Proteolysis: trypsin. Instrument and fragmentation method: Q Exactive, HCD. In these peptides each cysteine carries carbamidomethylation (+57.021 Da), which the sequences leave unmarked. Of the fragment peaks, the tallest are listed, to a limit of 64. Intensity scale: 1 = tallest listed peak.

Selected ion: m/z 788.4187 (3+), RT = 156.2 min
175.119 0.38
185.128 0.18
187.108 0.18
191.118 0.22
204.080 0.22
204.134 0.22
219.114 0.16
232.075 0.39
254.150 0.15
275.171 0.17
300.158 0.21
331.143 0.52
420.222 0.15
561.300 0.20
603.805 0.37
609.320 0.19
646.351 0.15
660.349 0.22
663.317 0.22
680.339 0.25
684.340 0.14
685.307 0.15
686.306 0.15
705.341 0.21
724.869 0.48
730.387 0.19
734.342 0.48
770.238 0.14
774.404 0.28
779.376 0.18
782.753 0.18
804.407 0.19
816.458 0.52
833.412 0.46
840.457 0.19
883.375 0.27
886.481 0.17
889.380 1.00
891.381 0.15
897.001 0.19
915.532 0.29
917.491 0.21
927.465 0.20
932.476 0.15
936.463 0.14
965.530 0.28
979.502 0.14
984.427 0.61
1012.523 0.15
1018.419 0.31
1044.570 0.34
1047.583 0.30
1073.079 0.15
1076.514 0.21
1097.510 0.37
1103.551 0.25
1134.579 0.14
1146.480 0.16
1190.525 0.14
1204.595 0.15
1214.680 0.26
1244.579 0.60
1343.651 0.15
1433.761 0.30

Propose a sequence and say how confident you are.
  AFSQHLLNTHGIEVGGGLGSLAGK	99%

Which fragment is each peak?
mz,ion
204.134,y2
275.171,y3
816.458,y10
915.532,y11
1044.570,y12
1214.680,y14
840.457,y18^2+
897.001,y19^2+
965.530,y20^2+
1073.079,y22^2+
219.114,b2
684.340,b6
1012.523,b9
603.805,b11^2+
660.349,b12^2+
724.869,b13^2+
774.404,b14^2+
187.108,y2-17
936.463,b19-17^2+
979.502,b20-18^2+
191.118,a2
782.753,prec-17^3+
300.158,int(GIE)

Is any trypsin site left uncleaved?
Zero.

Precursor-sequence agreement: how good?
Calculated m/z 788.4204 implies an error of -2.1 ppm.

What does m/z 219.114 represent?
The ion b2 gives the peak at m/z 219.114; it corresponds to the first 2 residues (AF), charge 1+.